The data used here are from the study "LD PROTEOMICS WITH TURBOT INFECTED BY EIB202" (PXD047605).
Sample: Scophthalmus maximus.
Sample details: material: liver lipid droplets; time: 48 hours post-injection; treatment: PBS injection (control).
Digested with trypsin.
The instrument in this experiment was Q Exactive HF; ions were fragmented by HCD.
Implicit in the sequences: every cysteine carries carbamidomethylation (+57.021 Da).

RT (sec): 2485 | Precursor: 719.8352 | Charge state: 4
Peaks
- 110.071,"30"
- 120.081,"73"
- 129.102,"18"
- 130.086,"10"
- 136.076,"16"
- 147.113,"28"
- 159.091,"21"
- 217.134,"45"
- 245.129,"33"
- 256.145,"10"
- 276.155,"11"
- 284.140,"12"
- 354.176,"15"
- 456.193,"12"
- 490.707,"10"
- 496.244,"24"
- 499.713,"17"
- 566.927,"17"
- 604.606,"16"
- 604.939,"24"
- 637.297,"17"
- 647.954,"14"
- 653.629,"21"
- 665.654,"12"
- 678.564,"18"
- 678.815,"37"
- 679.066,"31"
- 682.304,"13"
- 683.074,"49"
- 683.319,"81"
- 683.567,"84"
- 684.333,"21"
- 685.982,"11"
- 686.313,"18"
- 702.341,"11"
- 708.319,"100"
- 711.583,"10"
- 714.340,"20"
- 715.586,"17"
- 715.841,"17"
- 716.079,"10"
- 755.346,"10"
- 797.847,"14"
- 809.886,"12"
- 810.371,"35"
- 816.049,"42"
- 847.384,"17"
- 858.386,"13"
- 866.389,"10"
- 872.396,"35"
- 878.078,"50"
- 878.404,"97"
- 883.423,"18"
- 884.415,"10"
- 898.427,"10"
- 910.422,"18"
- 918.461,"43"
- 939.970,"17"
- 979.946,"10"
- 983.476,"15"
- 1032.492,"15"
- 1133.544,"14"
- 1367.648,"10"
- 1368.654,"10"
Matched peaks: 147.113 is y1 +K, 276.155 is y2 +E, 496.244 is y4 +GY, 708.319 is y6 +PD, 918.461 is y8 +PL, 1032.492 is y9 +N, 1133.544 is y10 +T, 1367.648 is y12 +PH, 684.333 is y12(2+), 809.886 is y14(2+) +HN, 883.423 is y15(2+) +F, 939.970 is y16(2+) +L, 983.476 is y17(2+) +S, 816.049 is y22(3+), 878.078 is y23(3+) +W, 910.422 is y24(3+) +P, 683.074 is y24(4+), 245.129 is b2 +FP, 456.193 is b8(2+), 499.713 is b9(2+) +S, 755.346 is b13(2+), 872.396 is b15(2+) +PH, 979.946 is b17(2+) +TN, 653.629 is b17(3+), 685.982 is b18(3+) +P, 129.102 is y1-18, 130.086 is y1-17, 490.707 is b9-18(2+), 217.134 is a2, 715.586 is parent-17(4+), 256.145 is PW-28 internal, 284.140 is PW internal, 110.071 is Imm-H, 120.081 is Imm-F, 136.076 is Imm-Y, 159.091 is Imm-W, 683.319 is y24(4+) 13C, 683.567 is y24(4+) 13C2, 686.313 is b18(3+) 13C, 715.841 is parent-17(4+) 13C, 1368.654 is y12 13C
Peptide call: FPWGDGNHSLFHNPHTNPLPDGYEK (99%)
Error: +0.5 ppm
Bonds covered: 16 of 24
Order taken from the database: G4-H8, H12-N13, P14-H15, P20-D21, G22-Y23